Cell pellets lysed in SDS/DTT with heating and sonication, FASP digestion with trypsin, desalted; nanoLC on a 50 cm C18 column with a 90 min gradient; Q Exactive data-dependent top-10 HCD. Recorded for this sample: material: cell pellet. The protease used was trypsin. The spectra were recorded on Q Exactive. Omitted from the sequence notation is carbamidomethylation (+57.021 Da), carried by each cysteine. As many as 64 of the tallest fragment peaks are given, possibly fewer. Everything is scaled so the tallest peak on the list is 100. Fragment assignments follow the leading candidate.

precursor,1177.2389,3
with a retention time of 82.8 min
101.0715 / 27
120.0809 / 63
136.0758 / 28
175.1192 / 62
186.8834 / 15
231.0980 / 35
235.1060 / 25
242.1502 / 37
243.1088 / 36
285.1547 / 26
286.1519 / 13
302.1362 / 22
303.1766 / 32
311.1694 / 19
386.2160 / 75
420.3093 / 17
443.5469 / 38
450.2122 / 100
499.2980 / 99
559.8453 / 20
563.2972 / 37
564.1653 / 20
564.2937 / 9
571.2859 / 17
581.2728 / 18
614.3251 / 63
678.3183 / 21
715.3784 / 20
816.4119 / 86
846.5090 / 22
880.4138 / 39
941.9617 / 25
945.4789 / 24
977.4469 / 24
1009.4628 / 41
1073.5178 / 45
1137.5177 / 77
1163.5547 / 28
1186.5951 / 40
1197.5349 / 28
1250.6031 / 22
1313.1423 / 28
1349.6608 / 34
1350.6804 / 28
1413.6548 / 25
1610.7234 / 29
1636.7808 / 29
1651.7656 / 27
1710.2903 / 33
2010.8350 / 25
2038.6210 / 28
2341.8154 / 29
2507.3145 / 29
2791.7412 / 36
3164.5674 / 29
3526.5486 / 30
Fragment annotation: y1 +R 175.1192, y2 +Q 303.1766, y3 +M(+15.99) 450.2122, y4 +I 563.2972, y5 +D 678.3183, y7 +TT 880.4138, y8 +E 1009.4628, y9 +Q 1137.5177, y10 +L 1250.6031, y11 +Y 1413.6548, b3 +GLN 285.1547, b6 +QAS 571.2859, y2-NH3 286.1519, y3-CH4SO 386.2160, y4-CH4SO 499.2980, y5-CH4SO 614.3251, y9-CH4SO 1073.5178, y11-CH4SO 1349.6608, y14-CH4SO 1636.7808, immonium Q 101.0715, immonium F 120.0809, immonium Y 136.0758
Call: GLNQASQNASNGISFIQVTEGYLQETTDIM(+15.99)QR - 60% or GLNQASTNASNGVNFIQVTEAYLQETTDIM(+15.99)QR - 30%
Observed mass: 3528.695 Da